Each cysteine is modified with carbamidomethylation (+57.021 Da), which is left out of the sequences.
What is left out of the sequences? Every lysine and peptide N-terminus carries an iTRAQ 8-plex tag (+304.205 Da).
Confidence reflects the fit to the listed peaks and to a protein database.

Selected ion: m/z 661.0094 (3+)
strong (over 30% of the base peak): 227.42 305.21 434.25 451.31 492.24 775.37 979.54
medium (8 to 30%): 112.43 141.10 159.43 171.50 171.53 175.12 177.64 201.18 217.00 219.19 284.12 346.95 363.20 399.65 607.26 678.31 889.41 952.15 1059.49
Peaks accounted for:
175.12 y1
363.20 y3
492.24 y4
607.26 y5
678.31 y6
775.37 y7
889.41 y8
1059.49 y10
434.25 b1
979.54 b6
284.12 internal PAD
305.21 tag ion
ID: ELDIFGLNPADESTR [99%]
PTMs: only the fixed ones
Monoisotopic mass: 1980.0107 Da
Mass error: -2.2 ppm
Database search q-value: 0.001
Neutral mass: 1980.006 Da

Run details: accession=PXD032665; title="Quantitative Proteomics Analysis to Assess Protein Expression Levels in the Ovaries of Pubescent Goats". Species sampled: Capra hircus. Sample conditions: strain: Anhui white goat; material: ovary; itraq mix: prepubertal and pubertal ovaries. Digested with trypsin. Instrument of acquisition: Q Exactive HF.